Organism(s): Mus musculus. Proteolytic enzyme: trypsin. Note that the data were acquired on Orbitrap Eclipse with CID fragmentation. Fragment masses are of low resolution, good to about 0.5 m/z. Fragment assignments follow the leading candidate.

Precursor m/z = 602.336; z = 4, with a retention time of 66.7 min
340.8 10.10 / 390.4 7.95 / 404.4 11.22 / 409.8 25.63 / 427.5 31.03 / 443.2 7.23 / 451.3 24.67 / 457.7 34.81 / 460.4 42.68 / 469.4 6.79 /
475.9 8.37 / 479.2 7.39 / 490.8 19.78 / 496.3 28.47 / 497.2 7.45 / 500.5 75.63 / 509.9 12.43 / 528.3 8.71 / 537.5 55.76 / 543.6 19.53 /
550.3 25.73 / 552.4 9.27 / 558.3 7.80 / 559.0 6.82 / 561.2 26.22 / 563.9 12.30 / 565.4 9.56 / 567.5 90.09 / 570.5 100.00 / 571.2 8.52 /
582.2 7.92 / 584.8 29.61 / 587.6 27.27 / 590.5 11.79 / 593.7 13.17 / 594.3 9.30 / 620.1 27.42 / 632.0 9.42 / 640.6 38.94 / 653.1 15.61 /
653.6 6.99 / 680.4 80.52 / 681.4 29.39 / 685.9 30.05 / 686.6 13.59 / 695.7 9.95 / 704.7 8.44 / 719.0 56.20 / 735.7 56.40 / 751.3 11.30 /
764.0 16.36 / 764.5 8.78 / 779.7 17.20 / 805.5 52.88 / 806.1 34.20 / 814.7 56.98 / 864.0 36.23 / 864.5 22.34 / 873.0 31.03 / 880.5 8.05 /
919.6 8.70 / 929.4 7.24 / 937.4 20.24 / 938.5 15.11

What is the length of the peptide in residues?
Number of residues: 16.

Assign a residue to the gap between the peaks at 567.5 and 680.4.
Gap: 112.9 | Match: leucine or isoleucine (L/I) | Residue mass: 113.1

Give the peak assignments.
496.3,y4
567.5,y5
680.4,y6
779.7,y7
390.4,y7++
880.5,y8
937.4,y9
469.4,y9++
704.7,y13++
443.2,b2++
500.5,b3++
685.9,b6++
735.7,b7++
764.0,b8++
814.7,b9++
864.0,b10++
719.0,b14+++
479.2,y4-NH3
550.3,y5-NH3
497.2,y4 iso1
681.4,y6 iso1
938.5,y9 iso1

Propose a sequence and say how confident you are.
(tmtpro)-FK(tmtpro)DPNC(cam)VGTVLASRPH
Probability correct: 99%
Next best: none